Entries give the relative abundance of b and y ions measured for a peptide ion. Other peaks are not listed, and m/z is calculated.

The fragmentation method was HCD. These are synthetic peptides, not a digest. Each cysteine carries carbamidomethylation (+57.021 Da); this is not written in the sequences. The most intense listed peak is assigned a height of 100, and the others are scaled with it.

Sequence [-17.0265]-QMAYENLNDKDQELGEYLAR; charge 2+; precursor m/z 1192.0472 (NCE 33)
1906.914	5.0 "y16"
1777.871	15.0 "y15"
1663.829	15.0 "y14"
1562.643	4.0 "b13"
1550.745	56.0 "y13"
1436.702	37.0 "y12"
1433.600	5.0 "b12"
1321.675	56.0 "y11"
1305.542	11.0 "b11"
1193.580	79.0 "y10"
1078.553	90.0 "y9"
1035.492	10.0 "y17 2+"
953.961	11.0 "y16 2+"
950.494	44.0 "y8"
889.439	27.0 "y15 2+"
833.350	37.0 "b7"
832.418	16.0 "y14 2+"
821.452	72.0 "y7"
775.876	13.0 "y13 2+"
720.266	18.0 "b6"
718.854	4.0 "y12 2+"
708.367	100.0 "y6"
661.341	12.0 "y11 2+"
651.346	18.0 "y5"
606.223	33.0 "b5"
522.303	67.0 "y4"
477.180	86.0 "b4"
359.240	31.0 "y3"
314.117	36.0 "b3"
246.156	34.0 "y2"
243.080	4.0 "b2"
175.119	57.0 "y1"

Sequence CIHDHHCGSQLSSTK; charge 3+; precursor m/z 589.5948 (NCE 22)
807.421	16.7 "y8"
747.331	100.0 "y13 2+"
678.802	16.7 "y12 2+"
621.288	100.0 "y11 2+"
552.759	50.0 "y10 2+"
526.208	33.3 "b4"
480.682	16.7 "b7 2+"
400.666	16.7 "b6 2+"

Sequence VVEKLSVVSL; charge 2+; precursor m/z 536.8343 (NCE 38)
973.593	1.0 "y9"
874.524	4.0 "y8"
854.535	4.0 "b8"
755.466	21.0 "b7"
745.482	3.0 "y7"
656.398	29.0 "b6"
569.366	17.0 "b5"
456.282	13.0 "b4"
328.187	8.0 "b3"
318.202	2.0 "y3"
219.134	100.0 "y2"
199.144	27.0 "b2"
132.102	60.0 "y1"

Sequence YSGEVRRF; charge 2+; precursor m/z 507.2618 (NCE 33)
763.421	15.3 "y6"
577.357	16.9 "y4"
425.730	40.7 "y7 2+"
424.722	67.8 "b7 2+"
382.214	18.6 "y6 2+"
289.182	47.5 "y4 2+"
251.103	50.8 "b2"
166.086	100.0 "y1"

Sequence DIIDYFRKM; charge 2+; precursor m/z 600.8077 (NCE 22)
1051.557	4.0 "b8"
972.497	36.0 "y7"
923.462	4.0 "b7"
859.413	57.0 "y6"
767.361	1.0 "b6"
744.386	30.0 "y5"
620.293	5.0 "b5"
581.323	19.0 "y4"
543.294	21.0 "y8 2+"
526.282	3.0 "b8 2+"
486.752	100.0 "y7 2+"
457.229	18.0 "b4"
434.254	5.0 "y3"
430.210	8.0 "y6 2+"
372.697	2.0 "y5 2+"
342.202	16.0 "b3"
278.153	5.0 "y2"
229.118	54.0 "b2"
150.058	4.0 "y1"

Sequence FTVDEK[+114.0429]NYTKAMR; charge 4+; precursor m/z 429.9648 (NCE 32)
1125.583	5.0 "y8"
883.445	76.0 "y7"
769.403	49.0 "y6"
734.864	7.0 "y11 2+"
706.346	14.0 "b11 2+"
685.330	100.0 "y10 2+"
627.817	22.0 "y9 2+"
606.339	75.0 "y5"
563.295	42.0 "y8 2+"
505.292	61.0 "y4"
490.245	4.0 "y11 3+"
471.233	6.0 "b11 3+"
463.219	9.0 "b4"
442.226	32.0 "y7 2+"
385.205	18.0 "y6 2+"
377.197	90.0 "y3"
306.159	27.0 "y2"
303.673	9.0 "y5 2+"
253.149	5.0 "y4 2+"
249.123	37.0 "b2"
189.102	2.0 "y3 2+"
175.119	36.0 "y1"

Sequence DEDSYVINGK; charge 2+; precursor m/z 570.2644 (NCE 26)
895.452	100.0 "y8"
822.352	2.0 "b7"
780.425	43.0 "y7"
709.268	7.0 "b6"
693.393	40.0 "y6"
610.199	6.0 "b5"
530.330	48.0 "y5"
512.751	2.0 "y9 2+"
448.230	2.0 "y8 2+"
447.136	14.0 "b4"
431.261	40.0 "y4"
360.104	28.0 "b3"
347.200	1.0 "y6 2+"
318.177	34.0 "y3"
245.077	70.0 "b2"
204.134	10.0 "y2"
147.113	2.0 "y1"

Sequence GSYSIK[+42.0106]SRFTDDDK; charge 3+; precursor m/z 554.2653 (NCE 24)
758.868	53.0 "y12 2+"
740.310	3.0 "y6"
678.346	3.0 "b6"
677.336	100.0 "y11 2+"
633.820	33.0 "y10 2+"
593.241	1.0 "y5"
577.278	28.0 "y9 2+"
492.225	6.0 "y8 2+"
461.243	1.0 "b8 2+"
395.156	3.0 "b4"
308.124	1.0 "b3"
262.140	7.0 "y2"
147.113	3.0 "y1"
145.061	6.0 "b2"

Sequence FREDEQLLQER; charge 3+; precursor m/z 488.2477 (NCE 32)
918.432	12.0 "b7"
805.348	40.0 "b6"
786.447	2.0 "y6"
677.289	29.0 "b5"
658.388	33.0 "y5"
548.246	32.0 "b4"
545.304	100.0 "y4"
459.719	2.0 "b7 2+"
433.219	17.0 "b3"
432.220	85.0 "y3"
403.177	7.0 "b6 2+"
339.148	13.0 "b5 2+"
304.162	16.0 "y2"
274.627	5.0 "b4 2+"
273.156	7.0 "y4 2+"
216.614	1.0 "y3 2+"
175.119	22.0 "y1"

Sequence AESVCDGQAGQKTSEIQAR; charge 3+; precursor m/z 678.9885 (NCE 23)
917.939	91.7 "y17 2+"
874.423	21.7 "y16 2+"
824.889	100.0 "y15 2+"
804.421	3.3 "y7"
744.874	21.7 "y14 2+"
703.373	3.3 "y6"
687.360	13.3 "y13 2+"
662.245	3.3 "b6"
616.341	1.7 "y5"
594.820	6.7 "y11 2+"
559.302	5.0 "y10 2+"
487.299	1.7 "y4"
466.762	3.3 "y8 2+"
387.187	6.7 "b4"
288.119	13.3 "b3"
201.087	31.7 "b2"

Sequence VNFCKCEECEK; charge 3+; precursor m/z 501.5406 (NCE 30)
1142.427	5.0 "y8"
982.397	4.0 "y7"
854.302	97.0 "y6"
702.273	100.0 "y10 2+"
694.271	52.0 "y5"
645.252	33.0 "y9 2+"
571.717	38.0 "y8 2+"
565.229	43.0 "y4"
491.702	2.0 "y7 2+"
436.186	38.0 "y3"
427.655	7.0 "y6 2+"
276.155	10.0 "y2"
147.113	22.0 "y1"